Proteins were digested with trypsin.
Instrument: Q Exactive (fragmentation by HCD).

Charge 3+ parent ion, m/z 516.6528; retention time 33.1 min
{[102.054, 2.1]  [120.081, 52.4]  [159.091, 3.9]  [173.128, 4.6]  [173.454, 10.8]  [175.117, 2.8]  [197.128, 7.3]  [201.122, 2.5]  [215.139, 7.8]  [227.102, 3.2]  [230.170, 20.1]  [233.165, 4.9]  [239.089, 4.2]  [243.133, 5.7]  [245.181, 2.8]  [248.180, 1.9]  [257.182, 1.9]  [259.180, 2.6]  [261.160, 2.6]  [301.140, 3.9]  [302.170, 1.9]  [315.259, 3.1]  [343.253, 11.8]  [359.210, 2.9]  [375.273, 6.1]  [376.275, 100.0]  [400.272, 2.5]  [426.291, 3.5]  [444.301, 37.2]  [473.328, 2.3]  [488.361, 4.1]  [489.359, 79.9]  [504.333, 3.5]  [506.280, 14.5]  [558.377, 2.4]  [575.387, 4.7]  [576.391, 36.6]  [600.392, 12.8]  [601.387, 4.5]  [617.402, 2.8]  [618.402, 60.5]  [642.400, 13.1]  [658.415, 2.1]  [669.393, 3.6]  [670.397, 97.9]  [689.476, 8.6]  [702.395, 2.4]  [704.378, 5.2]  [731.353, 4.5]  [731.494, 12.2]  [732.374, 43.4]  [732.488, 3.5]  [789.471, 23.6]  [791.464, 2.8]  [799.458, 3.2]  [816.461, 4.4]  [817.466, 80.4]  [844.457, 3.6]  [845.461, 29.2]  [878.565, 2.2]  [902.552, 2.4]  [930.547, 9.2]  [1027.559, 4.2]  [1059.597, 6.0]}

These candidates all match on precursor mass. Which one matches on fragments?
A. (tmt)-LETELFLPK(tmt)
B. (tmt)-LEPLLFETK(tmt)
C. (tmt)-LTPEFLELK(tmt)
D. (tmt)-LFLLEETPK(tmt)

(tmt)-LTPEFLELK(tmt), choice C.

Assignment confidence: confident, 99%
Assigned peaks: 102.054 -> imm E, 120.081 -> imm F, 215.139 -> LE-CO internal, 227.102 -> PE internal, 230.170 -> whole tag, 233.165 -> FL-CO internal, 243.133 -> LE internal, 245.181 -> y(2)^2, 261.160 -> FL internal, 315.259 -> a(1), 343.253 -> b(1), 376.275 -> y(1), 426.291 -> b(2)-H2O, 444.301 -> b(2), 489.359 -> y(2), 600.392 -> y(3)-H2O, 618.402 -> y(3), 642.400 -> a(4), 670.397 -> b(4), 731.494 -> y(4), 789.471 -> a(5), 799.458 -> b(5)-H2O, 817.466 -> b(5), 878.565 -> y(5), 902.552 -> a(6), 930.547 -> b(6), 1059.597 -> b(7)